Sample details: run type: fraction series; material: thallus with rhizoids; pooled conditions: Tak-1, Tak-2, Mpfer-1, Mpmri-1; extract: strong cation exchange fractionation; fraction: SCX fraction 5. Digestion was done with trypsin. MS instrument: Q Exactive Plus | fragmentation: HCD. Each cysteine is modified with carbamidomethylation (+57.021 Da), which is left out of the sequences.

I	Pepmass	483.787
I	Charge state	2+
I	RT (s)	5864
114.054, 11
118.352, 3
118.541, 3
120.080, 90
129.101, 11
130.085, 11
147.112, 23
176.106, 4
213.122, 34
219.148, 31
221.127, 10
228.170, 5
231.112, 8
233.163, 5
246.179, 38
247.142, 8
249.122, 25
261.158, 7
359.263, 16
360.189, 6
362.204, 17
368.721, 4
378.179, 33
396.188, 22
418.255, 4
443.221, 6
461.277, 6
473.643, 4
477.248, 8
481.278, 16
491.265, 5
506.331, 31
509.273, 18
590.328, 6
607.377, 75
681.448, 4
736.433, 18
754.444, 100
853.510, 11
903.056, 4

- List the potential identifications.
  (+42.01)-AVFTFIVK
ID confidence: confident, 99%

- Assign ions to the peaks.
  114.054 (b1+), 120.080 (imm(F)), 129.101 (y1-H2O+), 130.085 (y1-NH3+), 147.112 (y1+), 213.122 (b2+), 219.148 (internal-VF-CO), 221.127 (internal-FT-CO), 228.170 (y2-H2O+), 231.112 (internal-FT-H2O), 233.163 (internal-FI-CO), 246.179 (y2+), 247.142 (internal-VF), 249.122 (internal-FT), 261.158 (internal-FI), 359.263 (y3+), 360.189 (b3+), 362.204 (internal-TFI), 368.721 (y6-H2O++), 378.179 (internal-FTF-H2O), 396.188 (internal-FTF), 418.255 (y7-H2O++), 506.331 (y4+), 509.273 (internal-FTFI), 607.377 (y5+), 736.433 (y6-H2O+), 754.444 (y6+), 853.510 (y7+)

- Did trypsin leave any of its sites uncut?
  No missed sites.

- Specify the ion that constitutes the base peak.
  The ion y6+ accounts for m/z 754.444: the last 6 residues (FTFIVK), charge 1+.

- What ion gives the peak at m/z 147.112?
  m/z 147.112 is labelled y1+, which refers to the last residue (K), charge 1+.